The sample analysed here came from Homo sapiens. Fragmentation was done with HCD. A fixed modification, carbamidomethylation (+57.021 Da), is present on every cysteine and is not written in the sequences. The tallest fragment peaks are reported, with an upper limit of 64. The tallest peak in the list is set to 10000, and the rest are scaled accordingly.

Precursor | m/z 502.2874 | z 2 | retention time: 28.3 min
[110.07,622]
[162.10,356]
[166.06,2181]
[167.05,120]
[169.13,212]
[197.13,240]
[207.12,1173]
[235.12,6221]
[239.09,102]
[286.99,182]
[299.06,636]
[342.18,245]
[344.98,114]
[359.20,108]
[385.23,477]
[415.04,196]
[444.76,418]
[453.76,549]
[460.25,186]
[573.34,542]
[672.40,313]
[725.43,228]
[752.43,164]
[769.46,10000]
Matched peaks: 359.20 = y3; 460.25 = y4; 573.34 = y5; 672.40 = y6; 769.46 = y7; 385.23 = y7²⁺; 453.76 = y8²⁺; 235.12 = b2; 342.18 = y3-NH3; 752.43 = y7-NH3; 444.76 = y8-H2O²⁺; 207.12 = a2; 169.13 = int(PV-CO); 197.13 = int(PV); 110.07 = Imm-H
Putative IDs:
#1 PHPVITPSR (0.99)
Mods: none | Elemental formula: C45H74N14O12 | Bond coverage: 6 of 8 | Precursor neutral mass: 1002.560 Da